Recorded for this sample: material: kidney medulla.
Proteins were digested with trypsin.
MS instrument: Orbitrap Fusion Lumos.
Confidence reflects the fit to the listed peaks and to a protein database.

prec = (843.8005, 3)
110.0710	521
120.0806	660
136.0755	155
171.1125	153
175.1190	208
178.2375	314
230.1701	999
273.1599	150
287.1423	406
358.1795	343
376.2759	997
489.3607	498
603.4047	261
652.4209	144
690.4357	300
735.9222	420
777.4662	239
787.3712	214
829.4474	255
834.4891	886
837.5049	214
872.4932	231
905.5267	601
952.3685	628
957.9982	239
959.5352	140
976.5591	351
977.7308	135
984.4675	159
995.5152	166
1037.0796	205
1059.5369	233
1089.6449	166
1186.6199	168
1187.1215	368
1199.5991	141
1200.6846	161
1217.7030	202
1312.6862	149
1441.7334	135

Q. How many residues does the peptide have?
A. Peptide length = 23 residues.

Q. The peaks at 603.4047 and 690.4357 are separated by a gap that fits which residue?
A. The gap amounts to 87.0310; the matching residue is serine (S) at residue mass 87.0320.

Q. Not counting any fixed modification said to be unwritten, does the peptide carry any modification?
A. Yes, report a TMT 6/10/11-plex tag on K23.

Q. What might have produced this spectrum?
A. VAFTGSTEVGHLIQIAAGSSNLK[TMT6plex] [99%]

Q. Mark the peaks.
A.
376.28	y1
489.36	y2
603.40	y3
690.44	y4
777.47	y5
834.49	y6
905.53	y7
976.56	y8
1089.64	y9
1217.70	y10
171.11	b2
1199.60	b12
1312.69	b13
959.54	y8-17
1200.68	y10-17
110.07	immonium H
120.08	immonium F
230.17	tag ion

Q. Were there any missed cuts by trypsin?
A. Count: 0.

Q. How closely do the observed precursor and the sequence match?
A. The theoretical m/z is 843.8007, which gives an error of -0.2 ppm.

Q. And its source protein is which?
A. Aldehyde dehydrogenase domain-containing protein (ALDH2, A0ABI8ADG5), residues 258 to 280.